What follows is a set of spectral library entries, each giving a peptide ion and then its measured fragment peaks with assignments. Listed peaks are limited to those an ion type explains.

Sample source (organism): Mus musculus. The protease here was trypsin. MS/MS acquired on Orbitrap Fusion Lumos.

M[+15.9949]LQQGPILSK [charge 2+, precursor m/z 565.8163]
1) 233.133 = 1000 a(2)
2) 870.498 = 766 y(8)
3) 261.128 = 270 b(2)
4) 129.103 = 259 y(1)-H2O
5) 533.816 = 172 precursor-CH4SO(2+)
6) 784.416 = 145 b(7)
7) 147.114 = 145 y(1)
8) 197.130 = 83 b(2)-CH4SO
9) 130.087 = 77 y(1)-NH3
10) 983.571 = 70 y(9)
11) 897.500 = 54 b(8)
ID confidence: 95%

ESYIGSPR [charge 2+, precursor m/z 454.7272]
1) 416.227 = 1000 y(4)
2) 136.076 = 500 imm. Y
3) 529.313 = 349 y(5)
4) 692.377 = 155 y(6)
5) 175.120 = 129 y(1)
6) 272.173 = 87 y(2)
7) 398.218 = 84 y(4)-H2O
8) 255.147 = 80 y(2)-NH3
9) 199.073 = 76 b(2)-H2O
10) 189.088 = 70 a(2)
11) 362.136 = 64 b(3)-H2O
12) 359.206 = 53 y(3)
13) 217.084 = 51 b(2)
14) 223.109 = 47 int SY-CO
15) 779.411 = 40 y(7)
16) 390.210 = 26 y(7)(2+)
17) 251.105 = 25 int SY
18) 380.145 = 25 b(3)
ID confidence: 99%

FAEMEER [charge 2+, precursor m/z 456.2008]
1) 120.082 = 1000 imm. F
2) 693.289 = 900 y(5)
3) 764.327 = 706 y(6)
4) 191.119 = 506 a(2)
5) 564.246 = 362 y(4)
6) 219.114 = 219 b(2)
7) 304.164 = 198 y(2)
8) 175.120 = 196 y(1)
9) 675.279 = 173 y(5)-H2O
10) 433.200 = 88 y(3)
11) 348.158 = 45 b(3)
12) 201.088 = 40 int AE
13) 157.109 = 36 y(1)-H2O
14) 158.093 = 35 y(1)-NH3
15) 287.136 = 16 y(2)-NH3
16) 415.195 = 16 y(3)-H2O
17) 173.094 = 16 int AE-CO
18) 416.184 = 12 y(3)-NH3
ID confidence: 99%

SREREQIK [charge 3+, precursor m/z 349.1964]
1) 393.698 = 1000 b(6)(2+)
2) 329.669 = 580 b(5)(2+)
3) 129.103 = 441 y(1)-H2O
4) 130.087 = 350 y(1)-NH3
5) 147.114 = 184 y(1)
6) 384.692 = 127 b(6)-H2O(2+)
7) 641.303 = 124 b(5)-NH3
8) 265.147 = 122 b(4)(2+)
9) 385.186 = 119 b(6)-NH3(2+)
10) 227.115 = 100 b(2)-NH3
11) 769.362 = 92 b(6)-NH3
12) 658.332 = 68 b(5)
13) 450.242 = 67 b(7)(2+)
14) 512.259 = 63 b(4)-NH3
15) 244.142 = 51 b(2)
16) 373.186 = 40 b(3)
17) 321.156 = 39 b(5)-NH3(2+)
18) 543.255 = 35 int EREQ
19) 320.662 = 33 b(5)-H2O(2+)
20) 786.386 = 32 b(6)
21) 471.266 = 29 y(7)-NH3(2+)
22) 401.728 = 26 y(6)(2+)
ID confidence: 99%

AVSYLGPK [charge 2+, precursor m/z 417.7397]
1) 664.369 = 1000 y(6)
2) 143.119 = 641 a(2)
3) 129.103 = 460 y(1)-H2O
4) 244.171 = 310 y(2)
5) 301.189 = 308 y(3)
6) 136.077 = 212 imm. Y
7) 147.114 = 203 y(1)
8) 130.087 = 127 y(1)-NH3
9) 171.113 = 111 b(2)
10) 226.157 = 94 y(2)-H2O
11) 414.275 = 80 y(4)
ID confidence: 95%